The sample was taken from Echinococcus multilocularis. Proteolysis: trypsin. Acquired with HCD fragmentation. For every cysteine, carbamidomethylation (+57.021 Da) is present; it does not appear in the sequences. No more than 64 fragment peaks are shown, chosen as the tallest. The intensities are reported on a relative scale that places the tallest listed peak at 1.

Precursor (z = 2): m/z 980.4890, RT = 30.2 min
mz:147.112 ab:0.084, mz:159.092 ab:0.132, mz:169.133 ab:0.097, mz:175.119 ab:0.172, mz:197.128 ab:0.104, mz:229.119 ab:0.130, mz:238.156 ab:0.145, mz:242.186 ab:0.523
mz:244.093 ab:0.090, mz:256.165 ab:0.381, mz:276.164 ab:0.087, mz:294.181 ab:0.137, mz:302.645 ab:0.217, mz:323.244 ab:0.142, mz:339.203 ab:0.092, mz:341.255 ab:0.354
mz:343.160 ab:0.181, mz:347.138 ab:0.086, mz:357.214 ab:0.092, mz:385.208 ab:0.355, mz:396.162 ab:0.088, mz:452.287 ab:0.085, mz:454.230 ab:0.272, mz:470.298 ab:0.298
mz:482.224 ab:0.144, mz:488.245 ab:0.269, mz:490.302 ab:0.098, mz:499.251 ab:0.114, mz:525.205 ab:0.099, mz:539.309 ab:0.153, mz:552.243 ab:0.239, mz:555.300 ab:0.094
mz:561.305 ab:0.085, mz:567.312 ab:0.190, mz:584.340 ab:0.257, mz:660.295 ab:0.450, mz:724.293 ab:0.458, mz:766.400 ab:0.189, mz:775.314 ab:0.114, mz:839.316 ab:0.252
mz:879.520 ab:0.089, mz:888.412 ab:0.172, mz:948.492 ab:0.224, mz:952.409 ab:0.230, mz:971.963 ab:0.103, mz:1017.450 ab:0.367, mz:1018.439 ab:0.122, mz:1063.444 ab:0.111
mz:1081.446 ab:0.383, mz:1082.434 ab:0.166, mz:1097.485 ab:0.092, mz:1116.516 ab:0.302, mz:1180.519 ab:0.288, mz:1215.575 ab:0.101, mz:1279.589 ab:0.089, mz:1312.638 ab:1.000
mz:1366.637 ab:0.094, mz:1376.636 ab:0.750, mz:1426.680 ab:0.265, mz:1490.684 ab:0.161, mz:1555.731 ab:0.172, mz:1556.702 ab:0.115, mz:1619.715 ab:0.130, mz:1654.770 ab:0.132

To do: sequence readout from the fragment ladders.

Precursor (2+) at m/z 980.4890: neutral mass 1958.963 Da.

Reading from the C-terminal end, the y series starts at water plus a proton (19.018):
y1 175.119: +156.101 = R
y2 276.164: +101.045 = T
y4 552.243: +276.079 = possibly E + M(+15.99) (order not shown)
y6 724.293: +172.050 = possibly D + G (order not shown)
y7 839.316: +115.023 = D
y8 952.409: +113.093 = L/I
y9 1081.446: +129.037 = E
y10 1180.519: +99.073 = V
y11 1279.589: +99.070 = V
y12 1376.636: +97.047 = P
y13 1490.684: +114.048 = N
y14 1619.715: +129.031 = E
MH+ - last y ion: 340.26 = unidentified residues

b series, read from the N-terminus, starting from a proton (1.007):
b2 242.186: +241.179 = possibly K + L/I (order not shown)
b3 341.255: +99.069 = V
b4 470.298: +129.043 = E
b5 584.340: +114.042 = N
b 879.520: +295.180 = unidentified residues

Reading, N- to C-terminus: <gap 241.179>VENPVVELD<gap 172.050><gap 276.079>TR (unresolved stretches are given as masses). Each L may be isoleucine.

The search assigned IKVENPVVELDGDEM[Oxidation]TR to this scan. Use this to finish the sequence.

The gap of 241.179 is IK, calculated 241.179.
The gap of 172.050 is GD, calculated 172.048.
The gap of 276.079 is EM[Oxidation], calculated 276.078.
Its calculated mass is 1958.962 Da, and the precursor gives 1958.963.

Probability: 0.99
Peak identities: 1312.638 = y12-64, 1376.636 = y12, 242.186 = b2, 724.293 = y6, 660.295 = y6-64, 1081.446 = y9, 1017.450 = y9-64, 341.255 = b3, 1116.516 = y10-64, 470.298 = b4, 1180.519 = y10, 488.245 = y4-64, 1426.680 = y13-64, 584.340 = b5, 839.316 = y7, 552.243 = y4, 952.409 = y8, 948.492 = precursor-64^2+, 567.312 = b5-17, 343.160 = int VEN, 175.119 = y1, 1555.731 = y14-64, 1490.684 = y13, 323.244 = b3-18, 1619.715 = y14, 229.119 = int VE, 1063.444 = y9-18, 197.128 = int PV, 971.963 = precursor-17^2+, 169.133 = int PV-28, 357.214 = int KVE, 339.203 = int KVE-18, 244.093 = int EN, 1279.589 = y11, 879.520 = b8, 276.164 = y2, 452.287 = b4-18